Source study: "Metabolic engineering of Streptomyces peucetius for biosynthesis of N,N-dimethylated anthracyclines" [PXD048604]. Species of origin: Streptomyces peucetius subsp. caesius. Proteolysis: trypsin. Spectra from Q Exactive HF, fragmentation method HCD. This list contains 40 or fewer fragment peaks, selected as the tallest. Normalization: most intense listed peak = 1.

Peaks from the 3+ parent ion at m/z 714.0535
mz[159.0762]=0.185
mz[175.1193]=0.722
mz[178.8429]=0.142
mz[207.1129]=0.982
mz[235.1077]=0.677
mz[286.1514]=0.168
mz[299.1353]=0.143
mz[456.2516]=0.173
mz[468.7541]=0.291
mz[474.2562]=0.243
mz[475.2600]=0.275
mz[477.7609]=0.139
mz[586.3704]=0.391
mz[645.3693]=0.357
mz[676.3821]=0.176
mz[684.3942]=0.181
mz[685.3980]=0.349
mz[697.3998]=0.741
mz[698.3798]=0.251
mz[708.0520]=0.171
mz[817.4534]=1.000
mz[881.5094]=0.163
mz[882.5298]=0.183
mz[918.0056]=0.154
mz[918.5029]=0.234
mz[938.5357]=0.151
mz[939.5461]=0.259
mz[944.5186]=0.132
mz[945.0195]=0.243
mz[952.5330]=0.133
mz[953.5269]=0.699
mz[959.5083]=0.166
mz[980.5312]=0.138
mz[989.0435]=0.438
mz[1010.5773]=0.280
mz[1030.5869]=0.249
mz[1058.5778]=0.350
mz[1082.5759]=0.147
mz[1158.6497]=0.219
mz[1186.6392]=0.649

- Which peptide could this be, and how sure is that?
  1) YAATLRPWVQHTATNAALR 99%

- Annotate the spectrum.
  y1 = 175.1193, a2 = 207.1129, b2 = 235.1077, y9-18^2 = 468.7541, y9^2 = 477.7609, y6 = 645.3693, b6 = 676.3821, p-18^3 = 708.0520, y8 = 817.4534, y16^2 = 918.0056, y16^2 iso1 = 918.5029, y17-18^2 = 944.5186, y17-17^2 = 945.0195, y17^2 = 953.5269, b8 = 959.5083, y18-17^2 = 980.5312, y18^2 = 989.0435, a9 = 1030.5869, b9 = 1058.5778, y10 = 1082.5759, a10 = 1158.6497, b10 = 1186.6392

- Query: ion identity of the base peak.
  m/z 817.4534 is assigned as y8, that is, the last 8 residues (TATNAALR), charge 1+.

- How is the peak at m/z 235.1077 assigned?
  m/z 235.1077 is identified as b2, representing the first 2 residues (YA), charge 1+.